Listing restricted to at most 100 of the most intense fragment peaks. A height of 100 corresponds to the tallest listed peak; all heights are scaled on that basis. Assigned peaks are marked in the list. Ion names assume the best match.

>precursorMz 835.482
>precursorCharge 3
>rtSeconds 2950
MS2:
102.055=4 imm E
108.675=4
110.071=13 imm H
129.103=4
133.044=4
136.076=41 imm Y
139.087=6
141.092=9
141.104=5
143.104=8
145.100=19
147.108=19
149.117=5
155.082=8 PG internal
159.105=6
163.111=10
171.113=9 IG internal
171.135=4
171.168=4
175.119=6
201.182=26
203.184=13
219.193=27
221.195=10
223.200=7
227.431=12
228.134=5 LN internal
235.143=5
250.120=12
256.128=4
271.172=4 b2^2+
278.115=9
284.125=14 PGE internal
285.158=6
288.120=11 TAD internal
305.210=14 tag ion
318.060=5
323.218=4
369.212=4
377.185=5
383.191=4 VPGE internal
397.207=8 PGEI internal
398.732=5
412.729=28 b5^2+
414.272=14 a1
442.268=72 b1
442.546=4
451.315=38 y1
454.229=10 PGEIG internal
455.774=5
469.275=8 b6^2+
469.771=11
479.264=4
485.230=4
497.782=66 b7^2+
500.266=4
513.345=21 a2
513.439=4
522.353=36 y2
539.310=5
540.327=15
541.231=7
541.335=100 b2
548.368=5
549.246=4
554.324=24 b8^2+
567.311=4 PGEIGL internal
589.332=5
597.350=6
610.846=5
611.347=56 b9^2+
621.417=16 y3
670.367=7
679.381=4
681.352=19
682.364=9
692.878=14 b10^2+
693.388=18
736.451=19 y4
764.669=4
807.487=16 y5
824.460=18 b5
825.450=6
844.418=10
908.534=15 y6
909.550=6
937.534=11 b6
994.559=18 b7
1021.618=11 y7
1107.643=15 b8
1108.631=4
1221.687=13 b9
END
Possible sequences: {"(itraq8)-HVPGEIGLNYVLTADVAK(itraq8)": 0.99}
Formula: C100[13C]14H186N28[15N]2O32; Share of listed intensity explained: 64%; Backbone bonds with an ion: 15 of 17; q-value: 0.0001; Precursor neutral mass: 2503.424 Da; Order not fixed by the main ion series: P3-E5

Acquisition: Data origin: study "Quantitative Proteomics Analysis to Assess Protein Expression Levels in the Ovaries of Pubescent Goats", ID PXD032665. The sample material stems from Capra hircus. Experimental condition: strain: Anhui white goat; material: ovary; itraq mix: prepubertal and pubertal ovaries. Enzyme used for proteolysis: trypsin. These spectra were measured on Q Exactive HF.